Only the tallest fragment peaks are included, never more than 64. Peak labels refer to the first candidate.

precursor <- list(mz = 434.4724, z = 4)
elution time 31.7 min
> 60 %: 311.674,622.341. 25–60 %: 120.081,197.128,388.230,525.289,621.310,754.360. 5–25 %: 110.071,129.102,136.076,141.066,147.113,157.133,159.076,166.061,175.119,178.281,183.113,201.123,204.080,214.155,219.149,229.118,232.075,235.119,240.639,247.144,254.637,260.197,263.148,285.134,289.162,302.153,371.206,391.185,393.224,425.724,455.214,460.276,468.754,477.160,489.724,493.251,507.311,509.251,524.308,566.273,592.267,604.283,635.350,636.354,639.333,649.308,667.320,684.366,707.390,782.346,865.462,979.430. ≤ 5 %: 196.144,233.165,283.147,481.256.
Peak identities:
m/z 175.12: y1 +R
m/z 289.16: y2 +N
m/z 388.23: y3 +V
m/z 525.29: y4 +H
m/z 263.15: y4^2
m/z 622.34: y5 +P
m/z 311.67: y5^2
m/z 865.46: y8 +GSV
m/z 468.75: y9^2 +A
m/z 371.21: b3-H2O
m/z 509.25: b4-NH3
m/z 254.64: b4-H2O^2
m/z 566.27: b5-NH3
m/z 283.15: b5-H2O^2
m/z 667.32: b6-NH3
m/z 782.35: b7-NH3
m/z 391.19: b7-H2O^2
m/z 455.21: b9-H2O^2
m/z 214.16: a2
m/z 141.07: GT-H2O internal
m/z 159.08: GT internal
m/z 197.13: VP internal
m/z 235.12: PH internal
m/z 285.13: FH internal
m/z 110.07: immonium H
m/z 120.08: immonium F
Possible peptides: {"QLFHGTDAGSVPHVNR": "probable"}
Modifications: none; Molecular formula: C75H115N25O23; Theoretical neutral mass: 1733.8598 Da; Error: +0.4 ppm; Bonds covered: 7 of 15; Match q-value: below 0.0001; Protein match: Protein mono-ADP-ribosyltransferase PARP14 (PARP14, Q460N5); Position in protein: 1679-1694; Organism: Homo sapiens; Precursor neutral mass: 1733.860 Da; Order taken from the database: Q1-D7, G9-V11

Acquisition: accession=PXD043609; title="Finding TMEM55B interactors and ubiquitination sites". The sample under study is from Homo sapiens. Conditions of this sample: strain: U2OS; material: cells; genotype: overexpression of TMEM55B-GFP; extract: GFP immunoprecipitation, gel bands. The protease here was trypsin. Acquisition: HCD on Orbitrap Fusion Lumos.